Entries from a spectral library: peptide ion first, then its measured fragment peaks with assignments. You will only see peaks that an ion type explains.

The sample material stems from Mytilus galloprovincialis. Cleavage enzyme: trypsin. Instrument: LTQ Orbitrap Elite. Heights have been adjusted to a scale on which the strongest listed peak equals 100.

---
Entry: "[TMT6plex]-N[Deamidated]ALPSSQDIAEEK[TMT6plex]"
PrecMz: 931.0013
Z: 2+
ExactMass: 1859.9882
peak_list:
- [230.1702, 89, "cleaved tag"]
- [345.1965, 100, "b1"]
- [376.2764, 49, "y1"]
- [416.2337, 53, "b2"]
- [501.3212, 45, "a3"]
- [515.2102, 18, "internal-PSSQD"]
- [529.3184, 29, "b3"]
- [634.3591, 24, "y3"]
- [705.3973, 39, "y4"]
- [713.4023, 14, "b5"]
- [818.4802, 30, "y5"]
- [933.5115, 20, "y6"]
- [1043.5162, 46, "b8"]
- [1156.6060, 17, "b9"]
- [1235.6140, 18, "y9"]
- [1332.6748, 90, "y10"]
- [1516.7981, 32, "y12"]
Est. probability: 99%

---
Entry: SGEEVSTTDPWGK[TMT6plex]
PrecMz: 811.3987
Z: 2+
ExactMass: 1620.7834
peak_list:
- [102.0544, 7, "E immonium"]
- [117.0656, 4, "a2"]
- [145.0609, 9, "b2"]
- [187.0708, 8, "internal-GE"]
- [189.0876, 3, "internal-ST"]
- [230.1704, 12, "cleaved tag"]
- [241.0815, 6, "internal-EE-H2O"]
- [256.0934, 4, "b3-H2O"]
- [259.0928, 10, "internal-EE"]
- [274.1032, 21, "b3"]
- [298.1027, 4, "internal-GEE-H2O"]
- [316.1136, 5, "internal-GEE"]
- [375.1507, 6, "a4"]
- [376.2755, 4, "y1"]
- [385.1353, 4, "b4-H2O"]
- [403.1458, 13, "b4"]
- [433.2980, 22, "y2"]
- [619.3810, 11, "y3"]
- [716.4300, 100, "y4"]
- [831.4568, 12, "y5"]
- [932.5010, 4, "y6"]
- [1033.5461, 6, "y7"]
- [1120.5867, 18, "y8"]
Est. probability: 99%

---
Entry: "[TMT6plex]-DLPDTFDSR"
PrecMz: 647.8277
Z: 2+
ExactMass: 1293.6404
peak_list:
- [112.0868, 5, "R-NH3 immonium"]
- [120.0805, 16, "F immonium"]
- [158.0922, 9, "y1-NH3"]
- [175.1189, 19, "y1"]
- [213.0869, 6, "internal-PD"]
- [230.1700, 16, "cleaved tag"]
- [244.1406, 3, "y2-H2O"]
- [245.1244, 8, "y2-NH3"]
- [262.1505, 100, "y2"]
- [296.1240, 4, "internal-PDT-H2O"]
- [314.1337, 7, "internal-PDT"]
- [345.1962, 62, "b1"]
- [360.1511, 4, "y3-NH3"]
- [364.1508, 3, "internal-DTF"]
- [377.1793, 3, "y3"]
- [430.2858, 18, "a2"]
- [458.2807, 29, "b2"]
- [524.2474, 5, "y4"]
- [555.3311, 2, "b3"]
- [576.2288, 7, "internal-PDTFD"]
- [625.2936, 39, "y5"]
- [670.3601, 38, "b4"]
- [723.2944, 3, "y6-NH3"]
- [740.3186, 6, "y6"]
- [743.4122, 5, "a5"]
- [753.3944, 7, "b5-H2O"]
- [771.4106, 15, "b5"]
- [820.3484, 6, "y7-NH3"]
- [837.3721, 24, "y7"]
- [950.4552, 34, "y8"]
- [1033.5098, 22, "b7"]
Est. probability: 99%

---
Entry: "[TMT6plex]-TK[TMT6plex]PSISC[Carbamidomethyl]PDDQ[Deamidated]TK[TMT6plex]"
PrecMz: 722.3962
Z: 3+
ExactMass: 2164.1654
peak_list:
- [133.0430, 8, "C(cam) immonium"]
- [185.0921, 7, "internal-PS"]
- [213.0877, 5, "internal-PD"]
- [230.1701, 73, "cleaved tag"]
- [303.2242, 5, "a1"]
- [328.1152, 4, "internal-PDD"]
- [331.2186, 12, "b1"]
- [376.2759, 22, "y1"]
- [457.1570, 4, "internal-PDDQ[Deamidated]"]
- [459.3133, 6, "y2-H2O"]
- [477.3238, 38, "y2"]
- [588.3550, 5, "y3-H2O"]
- [606.3667, 32, "y3"]
- [660.4815, 8, "a2"]
- [688.4747, 21, "b2"]
- [836.4189, 38, "y5"]
- [872.5594, 18, "b4"]
- [915.4592, 5, "y6-H2O"]
- [933.4720, 100, "y6"]
- [957.6502, 18, "a5"]
- [985.6440, 7, "b5"]
- [1072.6721, 21, "b6"]
- [1093.5062, 14, "y7"]
- [1162.5266, 4, "y8-H2O"]
- [1180.5306, 34, "y8"]
- [1204.7113, 21, "a7"]
- [1232.6941, 9, "b7"]
- [1460.6818, 4, "y11-NH3"]
- [1477.7080, 16, "y11"]
- [1559.8181, 4, "b10"]
Est. probability: 99%